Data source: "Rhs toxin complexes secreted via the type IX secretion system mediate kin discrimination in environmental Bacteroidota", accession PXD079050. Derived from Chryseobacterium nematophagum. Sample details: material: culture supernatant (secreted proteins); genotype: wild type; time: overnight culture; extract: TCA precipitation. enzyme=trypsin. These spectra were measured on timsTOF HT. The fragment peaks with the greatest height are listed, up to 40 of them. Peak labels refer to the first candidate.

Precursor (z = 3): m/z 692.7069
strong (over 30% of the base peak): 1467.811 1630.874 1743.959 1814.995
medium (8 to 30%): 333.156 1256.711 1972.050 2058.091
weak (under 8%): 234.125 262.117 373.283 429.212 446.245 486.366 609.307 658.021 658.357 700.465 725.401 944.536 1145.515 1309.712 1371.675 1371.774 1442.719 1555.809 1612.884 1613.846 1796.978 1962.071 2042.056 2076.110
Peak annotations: 373.283 y3+, 486.366 y4+, 700.465 y6+, 944.536 y8+, 1256.711 y11+, 1467.811 y13+, 1630.874 y14+, 1743.959 y15+, 1814.995 y16+, 1962.071 y17+, 262.117 b2+, 333.156 b3+, 446.245 b4+, 609.307 b5+, 725.401 y13-H2O++, 1612.884 y14-H2O+, 1613.846 y14-NH3+, 1796.978 y16-H2O+, 429.212 b4-NH3+, 234.125 a2+, 2076.110 prec+
Candidate: NFAIYPNPSKDEVN[+0.9840]ILLK
Probability correct: 98%
Formula: C96H150N22O29
Theoretical neutral mass: 2075.0939 Da
Precursor error: +2.4 ppm
Matched intensity: 86%
Neutral mass: 2075.099 Da
Residues the ladder does not order: P6-N7, P8-K10, D11-E12, V13-N14, L16-K18